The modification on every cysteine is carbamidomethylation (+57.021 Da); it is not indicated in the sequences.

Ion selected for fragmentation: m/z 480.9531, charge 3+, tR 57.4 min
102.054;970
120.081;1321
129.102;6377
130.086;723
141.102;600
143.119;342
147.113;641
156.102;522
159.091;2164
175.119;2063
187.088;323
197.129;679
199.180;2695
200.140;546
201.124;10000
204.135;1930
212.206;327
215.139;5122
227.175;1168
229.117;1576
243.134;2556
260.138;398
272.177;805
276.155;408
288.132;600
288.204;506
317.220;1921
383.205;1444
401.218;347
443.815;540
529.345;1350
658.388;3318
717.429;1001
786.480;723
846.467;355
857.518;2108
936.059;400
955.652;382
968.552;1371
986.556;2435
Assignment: DILLEAKEQLIR, near certain
Molecular formula: C64H113N17O20; Monoisotopic mass: 1439.8348 Da; Precursor mass error: +1.9 ppm; Intensity explained: 61%; Cleavages seen: 8 of 11; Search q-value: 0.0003; Neutral mass: 1439.837 Da
Identified fragments:
102.054 → immonium E
175.119 → y1
199.180 → int(IL-CO)
200.140 → int(AK)
201.124 → a2
215.139 → int(LE-CO)
227.175 → int(IL)
229.117 → b2
243.134 → int(LE)
288.204 → y2
529.345 → y4
658.388 → y5
786.480 → y6
857.518 → y7
968.552 → y8-H2O
986.556 → y8

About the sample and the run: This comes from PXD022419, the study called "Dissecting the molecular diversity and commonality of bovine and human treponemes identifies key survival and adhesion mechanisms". Conditions of this sample: material: cell pellet. Proteins were cut into peptides with trypsin. MS instrument: Q Exactive.